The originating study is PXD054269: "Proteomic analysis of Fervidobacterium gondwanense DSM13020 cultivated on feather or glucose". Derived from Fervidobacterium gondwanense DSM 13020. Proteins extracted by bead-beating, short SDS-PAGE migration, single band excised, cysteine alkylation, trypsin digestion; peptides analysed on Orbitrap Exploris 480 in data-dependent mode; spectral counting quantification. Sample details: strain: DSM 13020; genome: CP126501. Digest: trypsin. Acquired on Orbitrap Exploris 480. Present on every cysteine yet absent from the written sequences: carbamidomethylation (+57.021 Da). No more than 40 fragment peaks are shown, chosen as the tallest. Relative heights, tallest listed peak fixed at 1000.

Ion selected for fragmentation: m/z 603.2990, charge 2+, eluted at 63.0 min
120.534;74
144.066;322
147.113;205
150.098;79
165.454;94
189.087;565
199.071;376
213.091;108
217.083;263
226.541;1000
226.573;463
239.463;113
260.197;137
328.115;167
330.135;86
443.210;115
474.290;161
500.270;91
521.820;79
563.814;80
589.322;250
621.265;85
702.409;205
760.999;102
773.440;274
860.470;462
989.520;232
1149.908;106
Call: DTESALDDVIK - very high
Calculated mass: 1204.5823 Da | Share of listed intensity explained: 52% | Cleavages seen: 8 of 10 | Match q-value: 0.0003 | Protein's organism: Fervidobacterium gondwanense | Neutral mass: 1204.583 Da | Residues whose order the peaks leave open: D1-T2, D8-V9
Fragment ions:
y1	147.11
y2	260.20
y4	474.29
y5	589.32
y6	702.41
y7	773.44
y8	860.47
y9	989.52
b2	217.08
b2-H2O	199.07
b3-H2O	328.12
a2	189.09